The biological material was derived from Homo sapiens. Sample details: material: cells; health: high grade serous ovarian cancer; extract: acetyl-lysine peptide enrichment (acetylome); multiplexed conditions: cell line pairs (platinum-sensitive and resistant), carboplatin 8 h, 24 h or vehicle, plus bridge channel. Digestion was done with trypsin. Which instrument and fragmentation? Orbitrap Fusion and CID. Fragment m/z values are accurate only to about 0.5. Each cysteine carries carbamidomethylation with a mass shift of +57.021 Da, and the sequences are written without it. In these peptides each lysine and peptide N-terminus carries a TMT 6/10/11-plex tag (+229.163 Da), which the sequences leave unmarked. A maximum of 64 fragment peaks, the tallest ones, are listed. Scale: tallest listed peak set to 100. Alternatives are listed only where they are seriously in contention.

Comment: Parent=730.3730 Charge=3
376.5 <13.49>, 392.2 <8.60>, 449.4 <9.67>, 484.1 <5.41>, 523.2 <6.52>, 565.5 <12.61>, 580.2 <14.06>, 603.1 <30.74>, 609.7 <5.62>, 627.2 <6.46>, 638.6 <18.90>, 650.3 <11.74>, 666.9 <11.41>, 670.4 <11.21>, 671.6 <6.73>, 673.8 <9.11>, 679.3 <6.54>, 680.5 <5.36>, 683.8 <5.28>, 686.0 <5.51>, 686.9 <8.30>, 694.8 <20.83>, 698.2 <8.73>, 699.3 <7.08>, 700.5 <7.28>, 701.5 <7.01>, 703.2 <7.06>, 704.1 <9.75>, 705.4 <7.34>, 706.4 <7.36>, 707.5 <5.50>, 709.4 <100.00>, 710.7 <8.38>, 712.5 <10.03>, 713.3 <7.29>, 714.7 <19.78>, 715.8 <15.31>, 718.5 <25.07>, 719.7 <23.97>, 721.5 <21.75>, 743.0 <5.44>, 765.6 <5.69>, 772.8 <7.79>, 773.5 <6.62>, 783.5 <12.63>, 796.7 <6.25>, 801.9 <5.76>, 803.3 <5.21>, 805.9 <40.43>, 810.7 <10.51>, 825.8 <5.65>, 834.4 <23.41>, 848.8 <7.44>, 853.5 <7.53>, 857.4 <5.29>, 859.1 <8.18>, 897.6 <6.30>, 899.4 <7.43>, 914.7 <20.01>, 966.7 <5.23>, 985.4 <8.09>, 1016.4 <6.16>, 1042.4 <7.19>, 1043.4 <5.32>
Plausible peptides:
#1 ITLIIGGSYGAGNYGMCGR - 99%
Bond coverage: 10 of 18
Protein match: Methylcrotonoyl-CoA carboxylase beta chain, mitochondrial (MCCC2, Q9HCC0)
Location: 437-455
Organism: Homo sapiens
Residues whose order the peaks leave open: I1-I4, S8-Y9, N13-Y14, C17-R19
Identified fragments: 392.2: y3 | 523.2: y4 | 565.5: b9-18^2 | 580.2: y5 | 603.1: b10^2 or y11^2 | 638.6: b11^2 | 670.4: b4 | 704.1: y14^2 | 765.6: b5-18 | 783.5: b5 | 805.9: b14^2 | 834.4: b15^2 | 857.4: y7 | 897.6: b7 | 899.4: b16^2 | 966.7: b8-18 | 985.4: y9 | 1042.4: y10 | 1043.4: y10 iso1